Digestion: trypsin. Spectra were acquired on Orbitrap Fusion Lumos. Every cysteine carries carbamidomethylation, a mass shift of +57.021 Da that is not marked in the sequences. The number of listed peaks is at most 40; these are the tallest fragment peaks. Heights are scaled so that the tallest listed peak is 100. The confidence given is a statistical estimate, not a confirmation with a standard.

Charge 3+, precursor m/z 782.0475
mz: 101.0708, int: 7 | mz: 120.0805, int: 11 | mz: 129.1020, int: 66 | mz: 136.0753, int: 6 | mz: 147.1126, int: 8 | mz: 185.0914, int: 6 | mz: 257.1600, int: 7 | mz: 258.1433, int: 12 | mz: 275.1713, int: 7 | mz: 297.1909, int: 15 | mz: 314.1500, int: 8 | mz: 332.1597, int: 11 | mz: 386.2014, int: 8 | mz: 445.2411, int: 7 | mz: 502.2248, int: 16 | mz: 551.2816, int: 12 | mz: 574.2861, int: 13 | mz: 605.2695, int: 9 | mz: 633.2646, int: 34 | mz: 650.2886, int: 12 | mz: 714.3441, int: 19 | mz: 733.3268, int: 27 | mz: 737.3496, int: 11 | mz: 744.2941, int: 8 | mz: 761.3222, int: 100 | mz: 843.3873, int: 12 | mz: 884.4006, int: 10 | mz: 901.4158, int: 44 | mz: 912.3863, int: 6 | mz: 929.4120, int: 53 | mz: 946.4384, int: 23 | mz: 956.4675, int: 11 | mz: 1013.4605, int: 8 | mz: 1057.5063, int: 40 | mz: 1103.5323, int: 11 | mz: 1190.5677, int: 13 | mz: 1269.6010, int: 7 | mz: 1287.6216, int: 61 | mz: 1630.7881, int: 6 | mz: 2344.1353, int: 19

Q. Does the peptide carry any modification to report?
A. None to report.

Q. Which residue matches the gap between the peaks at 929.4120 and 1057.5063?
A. Difference 128.0943, in line with lysine (K) (residue mass 128.0950).

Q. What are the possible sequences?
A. RDETMQPAKPSFLEYFEQK
Certainty: near certain

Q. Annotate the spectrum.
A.
* 101.07 = imm. Q
* 120.08 = imm. F
* 129.10 = y1-18
* 136.08 = imm. Y
* 147.11 = y1
* 185.09 = internal PS
* 257.16 = y2-18
* 258.14 = y2-17
* 275.17 = y2
* 297.19 = internal PAK
* 314.15 = internal PSF-18
* 332.16 = internal PSF
* 386.20 = y3-18
* 445.24 = internal PSFL
* 502.22 = b4
* 551.28 = y4
* 574.29 = internal PSFLE
* 605.27 = a5
* 633.26 = b5
* 714.34 = y5
* 733.33 = a6
* 737.35 = internal PSFLEY
* 744.29 = b6-17
* 761.32 = b6
* 843.39 = y6
* 901.42 = a8
* 912.39 = b8-17
* 929.41 = b8
* 956.47 = y7
* 1057.51 = b9
* 1103.53 = y8
* 1190.57 = y9
* 1269.60 = y10-18
* 1287.62 = y10
* 1630.79 = b14
* 2344.14 = parent

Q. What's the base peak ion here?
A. m/z 761.3222 represents b6, namely the first 6 residues (RDETMQ), charge 1+.

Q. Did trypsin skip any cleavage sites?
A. The enzyme failed to cut after R1, giving a count of 1.

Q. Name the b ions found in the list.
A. b4, b5, b6, b8, b9 and b14.